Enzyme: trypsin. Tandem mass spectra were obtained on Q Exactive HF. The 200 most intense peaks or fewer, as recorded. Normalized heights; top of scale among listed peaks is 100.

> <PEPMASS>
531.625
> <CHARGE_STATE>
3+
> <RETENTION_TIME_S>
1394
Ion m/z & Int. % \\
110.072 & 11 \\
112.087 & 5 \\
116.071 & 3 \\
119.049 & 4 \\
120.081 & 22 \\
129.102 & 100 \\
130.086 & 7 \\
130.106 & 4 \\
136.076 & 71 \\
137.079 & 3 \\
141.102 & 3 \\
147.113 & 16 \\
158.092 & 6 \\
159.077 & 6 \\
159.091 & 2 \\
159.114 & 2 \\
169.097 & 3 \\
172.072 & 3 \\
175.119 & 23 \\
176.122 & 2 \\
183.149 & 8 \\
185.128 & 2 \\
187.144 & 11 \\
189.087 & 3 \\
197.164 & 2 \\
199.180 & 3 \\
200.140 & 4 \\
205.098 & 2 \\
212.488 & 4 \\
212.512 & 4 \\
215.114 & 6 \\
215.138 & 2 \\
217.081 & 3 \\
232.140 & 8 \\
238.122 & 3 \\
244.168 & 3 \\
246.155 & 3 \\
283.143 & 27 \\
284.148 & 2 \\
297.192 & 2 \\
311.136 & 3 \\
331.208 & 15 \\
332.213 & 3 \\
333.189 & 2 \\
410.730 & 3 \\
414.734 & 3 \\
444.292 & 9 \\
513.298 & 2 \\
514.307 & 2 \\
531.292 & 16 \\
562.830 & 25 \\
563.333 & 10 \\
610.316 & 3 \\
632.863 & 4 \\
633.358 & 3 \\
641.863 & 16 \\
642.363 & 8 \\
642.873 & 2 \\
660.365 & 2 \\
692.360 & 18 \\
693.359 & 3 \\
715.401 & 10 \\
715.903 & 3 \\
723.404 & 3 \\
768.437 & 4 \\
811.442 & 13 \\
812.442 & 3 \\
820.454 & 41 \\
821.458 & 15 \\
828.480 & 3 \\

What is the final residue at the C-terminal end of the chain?
Arginine, i.e. R.

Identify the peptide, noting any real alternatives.
YFGTPAKPLRESAR (99%)

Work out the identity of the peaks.
immonium R-NH3 (112.087), immonium F (120.081), immonium Y (136.076), immonium Y iso1 (137.079), PA-CO internal (141.102), y1-NH3 (158.092), GT internal (159.077), PA internal (169.097), y1 (175.119), y1 iso1 (176.122), ES-CO internal (189.087), AK internal (200.140), FG internal (205.098), ES internal (217.081), y2 (246.155), a2 (283.143), a2 iso1 (284.148), PAK internal (297.192), b2 (311.136), y3 (333.189), y7^2 (414.734), y9^2 (514.307), y10^2 (562.830), y10^2 iso1 (563.333), y12-H2O^2 (632.863), y12^2 (641.863), y12^2 iso1 (642.363), y13^2 (715.401), y13^2 iso1 (715.903), y7-NH3 (811.442), y7-NH3 iso1 (812.442), y7 (828.480)

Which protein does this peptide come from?
UDP-3-O-acylglucosamine N-acyltransferase (lpxD, A0A1I7NFW3, Hyphomicrobium facile), residues 314 to 327; it is shared, with other genes numbering 1.

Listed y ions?
y1, y2, y3, y7, y9, y10, y12 and y13.

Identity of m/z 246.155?
At m/z 246.155: y2, corresponding to the last 2 residues (AR), charge 1+.

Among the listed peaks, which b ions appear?
b2.